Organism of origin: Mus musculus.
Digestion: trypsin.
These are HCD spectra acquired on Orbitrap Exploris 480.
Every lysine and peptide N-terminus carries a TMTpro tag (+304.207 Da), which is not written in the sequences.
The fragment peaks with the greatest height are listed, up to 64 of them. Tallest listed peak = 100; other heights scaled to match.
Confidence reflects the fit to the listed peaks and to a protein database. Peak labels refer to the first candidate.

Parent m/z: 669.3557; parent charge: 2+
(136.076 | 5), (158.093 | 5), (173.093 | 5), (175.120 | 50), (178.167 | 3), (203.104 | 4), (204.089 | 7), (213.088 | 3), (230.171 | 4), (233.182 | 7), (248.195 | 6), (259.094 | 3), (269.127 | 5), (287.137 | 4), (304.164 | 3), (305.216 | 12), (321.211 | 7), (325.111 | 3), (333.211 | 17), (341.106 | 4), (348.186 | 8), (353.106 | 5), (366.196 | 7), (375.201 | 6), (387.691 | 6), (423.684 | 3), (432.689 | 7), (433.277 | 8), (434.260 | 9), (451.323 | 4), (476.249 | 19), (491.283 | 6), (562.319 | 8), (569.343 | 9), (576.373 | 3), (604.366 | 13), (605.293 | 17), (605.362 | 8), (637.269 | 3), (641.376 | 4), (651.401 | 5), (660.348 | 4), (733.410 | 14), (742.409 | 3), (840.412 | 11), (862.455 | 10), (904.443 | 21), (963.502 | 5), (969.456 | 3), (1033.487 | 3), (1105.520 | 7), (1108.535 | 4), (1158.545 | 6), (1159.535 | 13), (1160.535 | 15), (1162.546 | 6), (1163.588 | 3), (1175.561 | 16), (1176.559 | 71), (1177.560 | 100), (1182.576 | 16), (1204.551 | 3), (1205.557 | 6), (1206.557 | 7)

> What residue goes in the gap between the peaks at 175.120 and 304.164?
Measured gap 129.044 versus residue mass 129.043: a match to glutamate (E).

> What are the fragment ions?
y1+ (175.120), y8+ (904.443), y4+ (476.249), y5+ (605.293), b4+ (733.410), b3+ (604.366), tag ion (305.216), b5+ (862.455), b1+ (434.260), b2+ (491.283), y3+ (375.201), b6+ (963.502), y1-NH3+ (158.093), precursor-H2O++ (660.348), y2-NH3+ (287.137), y2+ (304.164), a3+ (576.373), b8+ (1163.588)

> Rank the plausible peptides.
{"EGIEETAER": 0.90}

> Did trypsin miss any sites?
The peptide contains none.

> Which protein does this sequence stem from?
S1 RNA-binding domain-containing protein 1 (Srbd1, Q497V5), residues 853 to 861.

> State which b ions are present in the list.
b1, b2, b3, b4, b5, b6 and b8.

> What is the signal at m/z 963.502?
The peak at m/z 963.502 comes from b6+, that is, the first 6 residues (EGIEET), charge 1+.